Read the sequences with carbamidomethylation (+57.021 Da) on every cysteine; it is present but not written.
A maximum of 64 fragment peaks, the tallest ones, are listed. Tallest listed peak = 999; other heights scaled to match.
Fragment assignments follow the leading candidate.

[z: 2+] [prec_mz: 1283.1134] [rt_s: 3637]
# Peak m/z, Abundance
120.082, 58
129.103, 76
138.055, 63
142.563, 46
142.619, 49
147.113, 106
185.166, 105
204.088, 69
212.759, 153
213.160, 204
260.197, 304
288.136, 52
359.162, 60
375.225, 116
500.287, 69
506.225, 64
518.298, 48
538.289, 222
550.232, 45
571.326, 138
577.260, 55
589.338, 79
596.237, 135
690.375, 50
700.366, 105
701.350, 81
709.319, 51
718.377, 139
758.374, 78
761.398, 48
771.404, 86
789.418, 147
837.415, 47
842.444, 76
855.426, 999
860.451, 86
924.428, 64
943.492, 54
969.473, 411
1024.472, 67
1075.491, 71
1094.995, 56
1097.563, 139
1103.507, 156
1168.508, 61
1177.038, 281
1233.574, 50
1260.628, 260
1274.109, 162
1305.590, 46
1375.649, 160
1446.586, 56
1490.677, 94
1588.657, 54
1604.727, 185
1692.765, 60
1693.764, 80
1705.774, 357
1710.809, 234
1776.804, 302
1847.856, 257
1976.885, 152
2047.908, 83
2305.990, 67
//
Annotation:
120.082: imm. F
129.103: y1-18
147.113: y1
185.166: a2
213.160: b2
260.197: y2
375.225: y3
500.287: b5-18
518.298: b5
538.289: y4
571.326: b6-18
589.338: b6
596.237: internal PGYYD
700.366: b7-18
701.350: y5
709.319: internal PGYYDI
718.377: b7
758.374: y6
771.404: b8-18
789.418: b8
837.415: y7-18
842.444: b9-18
855.426: y7
860.451: b9
924.428: y16^2+
943.492: b10-18
969.473: y8
1024.472: y18^2+
1094.995: y20-17^2+
1097.563: y9
1103.507: y20^2+
1168.508: y21-17^2+
1177.038: y21^2+
1233.574: y22^2+
1260.628: y10
1274.109: precursor-18^2+
1305.590: b13
1375.649: y11
1490.677: y12
1604.727: y13
1693.764: b16-17
1705.774: y14
1710.809: b16
1776.804: y15
1847.856: y16
1976.885: y17
2047.908: y18
Ranked matches:
1) VLFGTAEAATNDDYKNPGYYDIK [secure]
Precursor error: +2.0 ppm
Backbone bonds with an ion: 21 of 22
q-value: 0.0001
Protein match: Intelectin-1 isoform X1 (itln1, A0AC58JFF1)
Position in protein: 124-146
Taxon: Danio rerio
Precursor neutral mass: 2564.212 Da
Order taken from the database: G4-T5

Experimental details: The sample originates from Danio rerio. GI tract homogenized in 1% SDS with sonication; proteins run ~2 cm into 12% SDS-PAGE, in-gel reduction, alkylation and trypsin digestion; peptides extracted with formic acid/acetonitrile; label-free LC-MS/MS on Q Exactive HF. Sample details: material: gastrointestinal tract. Protein digestion was performed with trypsin. Instrument used: Q Exactive HF. Fragmentation used: HCD.